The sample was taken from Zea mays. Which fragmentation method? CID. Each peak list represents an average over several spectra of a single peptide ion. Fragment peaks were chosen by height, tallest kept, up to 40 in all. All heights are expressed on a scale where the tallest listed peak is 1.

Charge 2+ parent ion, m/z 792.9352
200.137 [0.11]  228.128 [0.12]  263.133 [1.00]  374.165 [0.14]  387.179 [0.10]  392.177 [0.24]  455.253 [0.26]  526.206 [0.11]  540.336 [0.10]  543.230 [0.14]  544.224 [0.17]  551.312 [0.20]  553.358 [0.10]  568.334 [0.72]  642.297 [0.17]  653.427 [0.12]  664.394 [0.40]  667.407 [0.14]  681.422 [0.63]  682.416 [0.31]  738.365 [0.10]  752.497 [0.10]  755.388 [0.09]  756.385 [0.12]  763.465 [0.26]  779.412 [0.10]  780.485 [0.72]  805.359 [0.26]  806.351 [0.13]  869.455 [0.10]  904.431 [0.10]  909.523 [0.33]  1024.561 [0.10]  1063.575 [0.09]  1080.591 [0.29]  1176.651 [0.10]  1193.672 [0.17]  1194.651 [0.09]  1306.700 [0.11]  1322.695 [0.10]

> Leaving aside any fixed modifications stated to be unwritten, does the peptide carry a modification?
Negative.

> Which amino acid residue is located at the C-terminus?
Phenylalanine, written F.

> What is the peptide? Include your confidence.
NLINLLVENGIEPF
ID confidence: confident, 99%

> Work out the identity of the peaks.
y2 (263.133); y3 (392.177); y7 (805.359); y8 (904.431); b2 (228.128); b4 (455.253); b5 (568.334); b6 (681.422); b7 (780.485); b8 (909.523); b10 (1080.591); b11 (1193.672); b12 (1322.695); y3-H2O (374.165); b5-NH3 (551.312); b6-NH3 (664.394); b7-NH3 (763.465); b10-NH3 (1063.575); b11-NH3 (1176.651); a2 (200.137); a5 (540.336); a6 (653.427); a7 (752.497); b6 iso1 (682.416); y7 iso1 (806.351)

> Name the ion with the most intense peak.
Assignment for m/z 263.133: y2, i.e. the last 2 residues (PF), charge 1+.

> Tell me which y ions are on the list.
y2, y3, y7 and y8.

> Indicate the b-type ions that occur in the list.
b2, b4, b5, b6, b7, b8, b10, b11 and b12.